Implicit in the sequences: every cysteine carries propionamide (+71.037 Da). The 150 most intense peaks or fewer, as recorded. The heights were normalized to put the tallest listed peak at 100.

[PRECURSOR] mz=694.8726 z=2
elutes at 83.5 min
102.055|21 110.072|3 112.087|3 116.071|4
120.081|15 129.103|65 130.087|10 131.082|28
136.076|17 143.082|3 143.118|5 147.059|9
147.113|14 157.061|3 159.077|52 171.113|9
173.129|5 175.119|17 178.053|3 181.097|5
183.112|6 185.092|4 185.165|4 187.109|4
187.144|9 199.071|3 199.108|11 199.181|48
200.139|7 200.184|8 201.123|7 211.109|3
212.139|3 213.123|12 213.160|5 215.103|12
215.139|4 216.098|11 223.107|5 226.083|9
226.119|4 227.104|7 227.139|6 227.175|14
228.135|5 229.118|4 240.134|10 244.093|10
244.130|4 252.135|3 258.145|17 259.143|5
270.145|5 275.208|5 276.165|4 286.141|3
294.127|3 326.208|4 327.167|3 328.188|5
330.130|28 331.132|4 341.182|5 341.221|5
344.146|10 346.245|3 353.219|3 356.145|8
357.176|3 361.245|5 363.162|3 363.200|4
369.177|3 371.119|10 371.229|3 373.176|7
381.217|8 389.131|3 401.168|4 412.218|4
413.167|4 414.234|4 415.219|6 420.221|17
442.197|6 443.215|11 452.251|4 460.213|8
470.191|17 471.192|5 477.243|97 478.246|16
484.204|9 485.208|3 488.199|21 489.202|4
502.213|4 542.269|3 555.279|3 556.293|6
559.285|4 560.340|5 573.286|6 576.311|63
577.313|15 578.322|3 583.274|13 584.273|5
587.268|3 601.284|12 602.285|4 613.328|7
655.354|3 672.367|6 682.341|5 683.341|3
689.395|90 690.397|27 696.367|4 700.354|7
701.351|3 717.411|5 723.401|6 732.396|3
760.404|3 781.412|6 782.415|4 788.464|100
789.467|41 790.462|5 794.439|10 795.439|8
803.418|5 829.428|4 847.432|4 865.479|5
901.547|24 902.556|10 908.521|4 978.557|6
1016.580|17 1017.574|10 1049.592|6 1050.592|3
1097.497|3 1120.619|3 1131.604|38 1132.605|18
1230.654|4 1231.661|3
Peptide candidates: {"SAVN(+0.98)DIVLVGGSTR": 0.99}
Elemental formula: C58H101N17O22 | Calculated monoisotopic mass: 1387.7307 Da | Mass error: -0.0 ppm | Bond coverage: 12 of 13
Matched peaks: 112.087: R-NH3 immonium, 131.082: a2, 143.118: AV-CO internal, 159.077: b2, 171.113: AV internal, 175.119: y1, 185.165: IV-CO internal, 187.109: VN(+0.98)-CO internal, 201.123: DI-CO internal, 213.160: IV internal, 215.103: VN(+0.98) internal, 229.118: DI internal, 240.134: b3-H2O, 258.145: b3, 259.143: y2-NH3, 276.165: y2, 286.141: AVN(+0.98) internal, 328.188: DIV internal, 330.130: VN(+0.98)D internal, 331.132: VN(+0.98)D internal iso1, 344.146: N(+0.98)DI internal, 356.145: b4-NH3, 363.200: y3, 373.176: b4, 401.168: AVN(+0.98)D internal, 420.221: y4, 443.215: VN(+0.98)DI internal, 460.213: y5-NH3, 470.191: b5-H2O, 471.192: b5-H2O iso1, 477.243: y5, 478.246: y5 iso1, 488.199: b5, 489.202: b5 iso1, 559.285: y6-NH3, 573.286: a6, 576.311: y6, 577.313: y6 iso1, 578.322: y6 iso2, 583.274: b6-H2O, 584.273: b6-H2O iso1, 601.284: b6, 602.285: b6 iso1, 672.367: y7-NH3, 682.341: b7-H2O, 683.341: b7-H2O iso1, 689.395: y7, 690.397: y7 iso1, 700.354: b7, 701.351: b7 iso1, 788.464: y8, 789.467: y8 iso1, 901.547: y9, 902.556: y9 iso1, 1016.580: y10, 1131.604: y11, 1132.605: y11 iso1

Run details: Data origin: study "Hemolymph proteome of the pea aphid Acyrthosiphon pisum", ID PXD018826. organism=Acyrthosiphon pisum. The study asks whether facultative bacterial symbionts of the pea aphid affect phenoloxidase, a key innate immune enzyme, in hemolymph under normal and stressed conditions. For the proteomics part, cell-free hemolymph pooled from adults of one aphid clone was separated on 2D gels and major spots were identified by LC-MS/MS. Conditions of this sample: strain: LL01; material: hemolymph; extract: hemolymph supernatant, 2D gel spot, trypsin digest; fraction: 2D gel spot 7. Digestion protease: trypsin. Data were collected on Q Exactive.